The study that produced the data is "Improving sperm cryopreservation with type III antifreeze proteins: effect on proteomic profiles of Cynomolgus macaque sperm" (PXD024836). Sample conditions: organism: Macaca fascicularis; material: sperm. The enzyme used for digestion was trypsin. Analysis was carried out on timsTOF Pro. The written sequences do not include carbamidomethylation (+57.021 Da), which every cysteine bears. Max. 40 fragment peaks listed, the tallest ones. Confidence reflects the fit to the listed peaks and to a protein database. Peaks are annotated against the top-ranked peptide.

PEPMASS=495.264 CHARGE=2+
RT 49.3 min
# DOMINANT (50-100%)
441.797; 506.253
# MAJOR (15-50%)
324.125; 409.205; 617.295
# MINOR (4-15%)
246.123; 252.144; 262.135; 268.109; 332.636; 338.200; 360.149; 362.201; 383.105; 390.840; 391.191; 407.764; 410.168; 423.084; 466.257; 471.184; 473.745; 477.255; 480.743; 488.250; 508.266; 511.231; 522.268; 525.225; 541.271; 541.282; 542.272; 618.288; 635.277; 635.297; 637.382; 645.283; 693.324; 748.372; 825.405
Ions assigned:
y2 262.14
y3-18 391.19
y3 409.21
b4-18 466.26
y4-18 488.25
y4 506.25
y5-18 617.30
y5-17 618.29
y5 635.30
b7-18 825.41
ID: QLLEPFDK (98%)
Mods: none | Molecular formula: C46H72N10O14 | Monoisotopic mass: 988.5229 Da | Share of listed intensity explained: 37% | Bonds covered: 4 of 7 | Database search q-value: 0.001 | Neutral mass: 988.513 Da | Specificity: one end was not made by the enzyme | Order taken from the database: Q1-L3, D7-K8